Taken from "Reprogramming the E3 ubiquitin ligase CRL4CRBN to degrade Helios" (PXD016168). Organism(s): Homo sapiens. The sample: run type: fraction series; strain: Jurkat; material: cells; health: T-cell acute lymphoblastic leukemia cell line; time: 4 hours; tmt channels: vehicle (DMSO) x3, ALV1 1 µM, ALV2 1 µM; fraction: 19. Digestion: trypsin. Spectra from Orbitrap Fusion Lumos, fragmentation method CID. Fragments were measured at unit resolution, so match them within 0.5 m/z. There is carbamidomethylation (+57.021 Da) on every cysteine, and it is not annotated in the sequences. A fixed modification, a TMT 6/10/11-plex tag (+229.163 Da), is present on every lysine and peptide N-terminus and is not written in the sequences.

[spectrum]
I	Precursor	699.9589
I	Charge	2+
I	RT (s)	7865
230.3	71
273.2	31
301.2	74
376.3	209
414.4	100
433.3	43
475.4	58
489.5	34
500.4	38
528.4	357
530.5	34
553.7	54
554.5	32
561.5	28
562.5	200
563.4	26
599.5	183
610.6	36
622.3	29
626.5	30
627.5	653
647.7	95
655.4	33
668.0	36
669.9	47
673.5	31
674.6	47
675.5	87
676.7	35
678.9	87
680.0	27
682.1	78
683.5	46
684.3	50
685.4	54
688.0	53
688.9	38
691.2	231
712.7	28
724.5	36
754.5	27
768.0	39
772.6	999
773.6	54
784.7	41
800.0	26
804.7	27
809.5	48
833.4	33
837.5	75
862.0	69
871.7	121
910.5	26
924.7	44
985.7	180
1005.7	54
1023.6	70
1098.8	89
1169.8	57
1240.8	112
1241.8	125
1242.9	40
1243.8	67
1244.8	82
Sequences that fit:
1. ALNVPISVK (prob. 0.99)
Chemical formula: C59[13C]8H117N13[15N]2O16 | Theoretical neutral mass: 1397.9012 Da | Precursor error: +1.5 ppm | Intensity explained: 68% | Backbone bonds with an ion: 8 of 8 | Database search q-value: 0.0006 | Source protein: Zinc finger protein 148 (ZNF148, Q9UQR1) | Protein positions: 107-115 | Specificity: one end was not made by the enzyme | Residues the ladder does not order: none
Explained peaks: 376.3 is y(1); 475.4 is y(2); 562.5 is y(3); 675.5 is y(4); 772.6 is y(5); 871.7 is y(6); 985.7 is y(7); 1098.8 is y(8); 301.2 is b(1); 414.4 is b(2); 528.4 is b(3); 627.5 is b(4); 724.5 is b(5); 837.5 is b(6); 924.7 is b(7); 1023.6 is b(8); 754.5 is y(5)-H2O; 1005.7 is b(8)-H2O; 273.2 is a(1); 500.4 is a(3); 599.5 is a(4); 691.2 is p-H2O^2; 563.4 is y(3) isotope; 676.7 is y(4) isotope; 773.6 is y(5) isotope